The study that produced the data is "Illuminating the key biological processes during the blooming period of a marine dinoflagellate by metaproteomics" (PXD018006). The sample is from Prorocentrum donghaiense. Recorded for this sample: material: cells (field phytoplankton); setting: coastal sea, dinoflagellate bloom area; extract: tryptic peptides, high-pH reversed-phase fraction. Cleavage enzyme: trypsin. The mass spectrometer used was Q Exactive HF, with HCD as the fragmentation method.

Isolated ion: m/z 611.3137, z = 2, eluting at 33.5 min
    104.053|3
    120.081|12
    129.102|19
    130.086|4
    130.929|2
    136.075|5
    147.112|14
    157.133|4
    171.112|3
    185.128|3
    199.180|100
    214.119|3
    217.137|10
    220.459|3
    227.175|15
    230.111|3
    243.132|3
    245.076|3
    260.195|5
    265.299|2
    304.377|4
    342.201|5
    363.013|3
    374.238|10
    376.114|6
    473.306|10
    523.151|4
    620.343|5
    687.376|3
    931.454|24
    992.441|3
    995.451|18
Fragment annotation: y1 +K 147.112 | y2 +L 260.195 | y3 +N 374.238 | y4 +V 473.306 | y5 +M[+15.9949] 620.343 | y8 +DEM 995.451 | b2 +LI 227.175 | b3 +D 342.201 | y1-H2O 129.102 | y1-NH3 130.086 | y8-CH4SO 931.454 | a2 199.180 | internal VN 214.119 | internal DE 245.076 | internal DEM 376.114 | internal DEMM[+15.9949] 523.151 | immonium M 104.053
Best hit: LIDEMM[+15.9949]VNLK, probability 90%; alternatively LIDEM[+15.9949]MVNLK, probability 5%
These differ only in where the modification sits.
PTMs: oxidation on M6; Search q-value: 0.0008; Order taken from the database: E4-M5